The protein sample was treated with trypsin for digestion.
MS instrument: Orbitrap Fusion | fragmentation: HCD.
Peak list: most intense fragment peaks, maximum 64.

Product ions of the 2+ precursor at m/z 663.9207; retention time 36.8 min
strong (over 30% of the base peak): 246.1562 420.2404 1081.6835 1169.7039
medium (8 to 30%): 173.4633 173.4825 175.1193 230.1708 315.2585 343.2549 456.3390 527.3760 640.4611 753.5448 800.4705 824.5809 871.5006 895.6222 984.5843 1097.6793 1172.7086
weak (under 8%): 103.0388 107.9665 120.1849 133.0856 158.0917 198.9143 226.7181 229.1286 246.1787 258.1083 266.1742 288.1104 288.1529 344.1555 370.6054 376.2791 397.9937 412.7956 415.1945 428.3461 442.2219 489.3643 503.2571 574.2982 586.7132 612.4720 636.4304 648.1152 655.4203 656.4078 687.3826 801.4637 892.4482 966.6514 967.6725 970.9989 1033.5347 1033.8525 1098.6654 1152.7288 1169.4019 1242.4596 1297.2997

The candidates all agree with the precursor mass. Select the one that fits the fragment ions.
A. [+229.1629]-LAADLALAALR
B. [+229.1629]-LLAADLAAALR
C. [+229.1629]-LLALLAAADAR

[+229.1629]-LLALLAAADAR, listed as C.

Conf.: 99%
Explained peaks:
ion	m/z
y1-17	158.0917
y1	175.1193
y2-17	229.1286
whole tag	230.1708
y2	246.1562
internal AAD	258.1083
a1	315.2585
b1	343.2549
y3-17	344.1555
y4-17	415.1945
a2	428.3461
b2	456.3390
y5	503.2571
b3	527.3760
y6	574.2982
b4	640.4611
y7	687.3826
b5	753.5448
y8	800.4705
b6	824.5809
y9	871.5006
b7	895.6222
b8	966.6514
y10	984.5843
b9	1081.6835
b10	1152.7288